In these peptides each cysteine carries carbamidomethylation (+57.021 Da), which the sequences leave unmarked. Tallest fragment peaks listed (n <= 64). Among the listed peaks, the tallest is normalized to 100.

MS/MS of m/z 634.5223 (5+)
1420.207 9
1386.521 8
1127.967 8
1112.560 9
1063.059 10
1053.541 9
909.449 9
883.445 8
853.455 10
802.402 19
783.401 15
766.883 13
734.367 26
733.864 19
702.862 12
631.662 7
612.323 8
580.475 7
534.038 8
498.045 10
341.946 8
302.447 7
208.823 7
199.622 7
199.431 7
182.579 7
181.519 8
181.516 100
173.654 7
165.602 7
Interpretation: GDAAQEPALPSGTATVVAGAGAASTGRGRSSGGAGR
Match probability: 60%
Measured neutral mass: 3167.575 Da
Fragment annotation: 702.862 y16++, 766.883 y18++, 802.402 y19++

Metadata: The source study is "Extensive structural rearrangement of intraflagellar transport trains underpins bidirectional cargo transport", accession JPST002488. Organism of origin: Chlamydomonas reinhardtii. Sample details: strain: CC-4422 (dhc1b-3, mt+); genotype: dhc1b-3 temperature-sensitive dynein-2 heavy chain mutant; material: cilia; treatment: 34 °C for 10 hours, in situ DSSO cross-linking; medium: Tris-acetate-phosphate (TAP); extract: DSSO cross-linked peptides, size exclusion chromatography fraction; fraction: SEC B2. Peptides were produced with trypsin as the protease. Recorded on Orbitrap Eclipse.